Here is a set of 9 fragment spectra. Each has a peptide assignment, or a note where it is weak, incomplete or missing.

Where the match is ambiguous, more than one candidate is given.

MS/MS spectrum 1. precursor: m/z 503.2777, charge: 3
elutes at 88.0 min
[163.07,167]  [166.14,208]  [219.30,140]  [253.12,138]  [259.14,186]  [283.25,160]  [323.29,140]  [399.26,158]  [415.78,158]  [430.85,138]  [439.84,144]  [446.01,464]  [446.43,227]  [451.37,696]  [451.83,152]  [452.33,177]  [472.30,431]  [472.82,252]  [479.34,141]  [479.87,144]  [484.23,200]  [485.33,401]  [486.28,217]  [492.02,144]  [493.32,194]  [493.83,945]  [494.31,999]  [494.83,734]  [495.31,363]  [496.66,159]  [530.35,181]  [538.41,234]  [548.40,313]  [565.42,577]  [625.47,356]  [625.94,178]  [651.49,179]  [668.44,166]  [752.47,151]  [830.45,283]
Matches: no reliable match

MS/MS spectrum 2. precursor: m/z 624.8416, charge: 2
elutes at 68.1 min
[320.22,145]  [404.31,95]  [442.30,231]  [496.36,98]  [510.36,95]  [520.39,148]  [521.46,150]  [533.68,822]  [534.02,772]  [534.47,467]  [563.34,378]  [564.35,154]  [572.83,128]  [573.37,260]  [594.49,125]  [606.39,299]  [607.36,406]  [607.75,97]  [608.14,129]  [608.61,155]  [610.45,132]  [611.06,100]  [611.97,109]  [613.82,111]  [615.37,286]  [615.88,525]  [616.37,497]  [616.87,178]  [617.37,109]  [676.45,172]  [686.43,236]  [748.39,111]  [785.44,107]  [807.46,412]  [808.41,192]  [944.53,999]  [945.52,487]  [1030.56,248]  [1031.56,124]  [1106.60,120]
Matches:
  (+304.21)-HMLPSGFR - low, 45%
Ions assigned: 563.34 -> y5; 676.45 -> y6; 807.46 -> y7; 404.31 -> y7²⁺; 442.30 -> b1; 573.37 -> b2; 686.43 -> b3; 615.88 -> precursor-H2O²⁺; 564.35 -> y5 isotope; 808.41 -> y7 isotope

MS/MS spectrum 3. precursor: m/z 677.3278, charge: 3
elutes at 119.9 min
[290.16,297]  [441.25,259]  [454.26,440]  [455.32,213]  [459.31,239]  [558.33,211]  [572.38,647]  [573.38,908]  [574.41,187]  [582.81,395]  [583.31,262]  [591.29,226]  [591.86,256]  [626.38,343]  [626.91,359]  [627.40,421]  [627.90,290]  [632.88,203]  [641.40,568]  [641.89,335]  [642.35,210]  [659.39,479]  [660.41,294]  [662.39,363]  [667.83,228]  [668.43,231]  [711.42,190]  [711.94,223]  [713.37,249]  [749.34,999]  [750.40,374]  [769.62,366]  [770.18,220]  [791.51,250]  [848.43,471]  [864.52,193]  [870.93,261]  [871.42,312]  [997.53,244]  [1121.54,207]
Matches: not identified

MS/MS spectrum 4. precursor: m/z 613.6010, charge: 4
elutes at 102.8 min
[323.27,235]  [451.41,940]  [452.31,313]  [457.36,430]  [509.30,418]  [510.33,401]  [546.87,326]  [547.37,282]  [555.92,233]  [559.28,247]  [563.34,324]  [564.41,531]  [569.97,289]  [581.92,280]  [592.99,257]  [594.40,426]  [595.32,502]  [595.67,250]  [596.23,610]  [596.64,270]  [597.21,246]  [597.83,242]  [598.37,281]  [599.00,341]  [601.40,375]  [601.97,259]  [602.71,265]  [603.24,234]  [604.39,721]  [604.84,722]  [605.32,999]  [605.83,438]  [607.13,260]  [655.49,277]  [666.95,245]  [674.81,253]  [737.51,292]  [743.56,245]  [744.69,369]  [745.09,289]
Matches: no reliable match

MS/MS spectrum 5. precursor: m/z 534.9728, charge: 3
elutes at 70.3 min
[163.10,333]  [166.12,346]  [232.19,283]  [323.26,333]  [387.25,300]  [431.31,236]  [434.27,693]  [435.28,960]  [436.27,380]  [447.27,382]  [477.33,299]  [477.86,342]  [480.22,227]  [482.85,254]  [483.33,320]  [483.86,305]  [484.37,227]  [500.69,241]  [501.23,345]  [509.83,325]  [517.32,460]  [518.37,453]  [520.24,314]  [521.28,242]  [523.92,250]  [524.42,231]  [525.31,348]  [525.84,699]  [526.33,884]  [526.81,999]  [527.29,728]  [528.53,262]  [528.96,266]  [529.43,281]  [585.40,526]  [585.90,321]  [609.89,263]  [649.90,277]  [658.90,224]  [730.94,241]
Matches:
  (+304.21)-EGIREETVPLR - low, 40%
Ions assigned: 434.27 -> b1; 509.83 -> b6²⁺; 609.89 -> b8²⁺; 500.69 -> y8²⁺ or b6-H2O²⁺; 585.40 -> y5 or y10²⁺; 528.96 -> precursor-H2O³⁺

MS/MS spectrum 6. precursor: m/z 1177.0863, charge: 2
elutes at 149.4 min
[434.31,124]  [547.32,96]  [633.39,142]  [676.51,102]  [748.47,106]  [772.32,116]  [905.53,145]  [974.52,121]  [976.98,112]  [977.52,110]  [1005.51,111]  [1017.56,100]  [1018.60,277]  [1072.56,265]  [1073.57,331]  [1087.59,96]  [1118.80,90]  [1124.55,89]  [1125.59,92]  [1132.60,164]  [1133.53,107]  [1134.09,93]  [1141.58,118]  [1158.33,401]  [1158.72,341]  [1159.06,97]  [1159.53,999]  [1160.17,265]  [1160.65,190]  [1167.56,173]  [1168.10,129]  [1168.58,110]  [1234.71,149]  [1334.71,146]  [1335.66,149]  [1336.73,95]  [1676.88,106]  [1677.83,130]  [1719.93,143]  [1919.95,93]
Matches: not identified

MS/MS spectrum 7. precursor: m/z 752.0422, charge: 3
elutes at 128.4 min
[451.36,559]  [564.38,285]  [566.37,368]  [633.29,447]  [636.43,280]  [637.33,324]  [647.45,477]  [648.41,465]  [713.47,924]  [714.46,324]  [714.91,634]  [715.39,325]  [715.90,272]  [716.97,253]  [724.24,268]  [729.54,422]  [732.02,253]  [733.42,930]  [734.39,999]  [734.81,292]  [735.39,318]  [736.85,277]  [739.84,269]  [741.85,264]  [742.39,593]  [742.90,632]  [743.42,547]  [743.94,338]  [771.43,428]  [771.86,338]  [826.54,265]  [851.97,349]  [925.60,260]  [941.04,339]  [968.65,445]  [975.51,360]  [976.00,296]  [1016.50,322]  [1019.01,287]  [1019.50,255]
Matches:
  (+304.21)-MGAPESGMAEYLFDK(+304.21) - fairly high, 90%
Ions assigned: 451.36 -> y1; 566.37 -> y2; 713.47 -> y3; 826.54 -> y4; 564.38 -> b3; 633.29 -> b10²⁺; 714.91 -> b11²⁺; 771.43 -> b12²⁺; 714.46 -> y3 isotope

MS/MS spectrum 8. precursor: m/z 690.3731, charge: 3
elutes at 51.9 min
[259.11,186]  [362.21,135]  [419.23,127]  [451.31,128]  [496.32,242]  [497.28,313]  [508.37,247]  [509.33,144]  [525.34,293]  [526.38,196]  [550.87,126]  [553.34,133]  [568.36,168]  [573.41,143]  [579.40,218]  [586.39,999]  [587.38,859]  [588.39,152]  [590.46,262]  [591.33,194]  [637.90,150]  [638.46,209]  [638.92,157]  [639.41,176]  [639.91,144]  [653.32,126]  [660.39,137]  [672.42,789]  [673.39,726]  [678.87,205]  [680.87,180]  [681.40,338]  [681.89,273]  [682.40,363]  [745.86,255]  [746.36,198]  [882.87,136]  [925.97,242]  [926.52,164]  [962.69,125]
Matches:
  (+304.21)-SAAQAAAQTNSNAAGK(+304.21) - low, 60%
Ions assigned: 451.31 -> y1; 508.37 -> y2; 579.40 -> y3; 653.32 -> b11²⁺; 745.86 -> b13²⁺

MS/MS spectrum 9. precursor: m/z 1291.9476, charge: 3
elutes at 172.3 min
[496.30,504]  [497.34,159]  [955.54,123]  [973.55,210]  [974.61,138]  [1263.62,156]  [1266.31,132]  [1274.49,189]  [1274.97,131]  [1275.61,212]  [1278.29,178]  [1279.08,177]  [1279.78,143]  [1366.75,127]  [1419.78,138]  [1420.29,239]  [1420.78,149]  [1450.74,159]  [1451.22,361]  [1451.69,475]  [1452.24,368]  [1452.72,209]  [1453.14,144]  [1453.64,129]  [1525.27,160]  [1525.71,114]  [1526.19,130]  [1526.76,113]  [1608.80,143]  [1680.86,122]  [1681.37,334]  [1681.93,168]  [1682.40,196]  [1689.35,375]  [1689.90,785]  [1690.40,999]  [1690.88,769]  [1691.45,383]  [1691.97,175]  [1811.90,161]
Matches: no reliable match

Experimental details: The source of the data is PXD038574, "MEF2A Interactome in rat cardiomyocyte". Species: Rattus norvegicus. Experimental condition: strain: Sprague Dawley; material: primary neonatal cardiomyocytes; treatment: anti-Flag immunoprecipitation; medium: DMEM/F12 with 10% fetal bovine serum; mixed conditions: 3 Flag-MEF2A transfected and 3 non-transfected control IPs. The sample was digested using trypsin. For these measurements the instrument was Orbitrap Fusion and fragmentation was done by CID. Low-resolution MS/MS; allow 0.5 m/z on fragment masses.